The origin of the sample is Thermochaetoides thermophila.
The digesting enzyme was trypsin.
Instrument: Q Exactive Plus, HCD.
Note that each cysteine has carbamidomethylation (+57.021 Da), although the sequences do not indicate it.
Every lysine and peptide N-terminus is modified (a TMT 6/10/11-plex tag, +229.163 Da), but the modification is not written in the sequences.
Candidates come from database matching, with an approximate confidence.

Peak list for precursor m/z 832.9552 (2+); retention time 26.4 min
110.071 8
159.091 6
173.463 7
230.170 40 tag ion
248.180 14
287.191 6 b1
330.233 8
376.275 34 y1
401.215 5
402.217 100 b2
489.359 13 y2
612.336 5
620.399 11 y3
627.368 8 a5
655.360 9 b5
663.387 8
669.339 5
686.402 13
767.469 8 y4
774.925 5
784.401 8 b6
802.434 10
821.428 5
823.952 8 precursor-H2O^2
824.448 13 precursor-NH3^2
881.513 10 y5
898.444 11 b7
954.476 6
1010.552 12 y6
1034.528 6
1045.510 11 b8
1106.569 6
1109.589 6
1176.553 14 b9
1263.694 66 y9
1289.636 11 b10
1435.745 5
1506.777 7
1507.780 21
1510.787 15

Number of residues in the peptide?
Residue count: 11.

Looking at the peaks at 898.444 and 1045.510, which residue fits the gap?
The peaks are 147.066 apart, matching phenylalanine (F) with residue mass 147.068.

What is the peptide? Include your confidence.
GDPGVENFMIK, 0.99

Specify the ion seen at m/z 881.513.
You are looking at y5 at m/z 881.513, which corresponds to the last 5 residues (NFMIK), charge 1+.

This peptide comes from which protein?
Uncharacterized protein (CTHT_0019780, G0S360, Chaetomium thermophilum), residues 508 to 518.